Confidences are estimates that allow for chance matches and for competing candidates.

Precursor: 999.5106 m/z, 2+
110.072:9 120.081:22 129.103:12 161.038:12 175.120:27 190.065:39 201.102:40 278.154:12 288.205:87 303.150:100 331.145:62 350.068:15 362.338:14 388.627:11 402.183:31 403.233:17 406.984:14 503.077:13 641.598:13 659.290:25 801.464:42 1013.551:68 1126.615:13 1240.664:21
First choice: [Carbamidomethyl]-C[Carbamidomethyl]LAQEVNIPDWIVDLR, low, 60% or other, low, 40%
Precursor neutral mass: 1997.007 Da
Marked peaks:
175.120: y1
190.065: a1
288.205: y2
303.150: a2
331.145: b2
402.183: b3
403.233: y3
659.290: b5
801.464: y6
1013.551: y8
1126.615: y9
1240.664: y10

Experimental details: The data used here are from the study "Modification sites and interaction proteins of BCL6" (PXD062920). The sample is from Homo sapiens. Experimental condition: material: BCL6 immunocomplex gel band; extract: BCL6 immunoprecipitation, in-gel trypsin digest; treatment: bait: BCL6. The proteins were cleaved with trypsin. For these measurements the instrument was Orbitrap Fusion Lumos and fragmentation was done by HCD.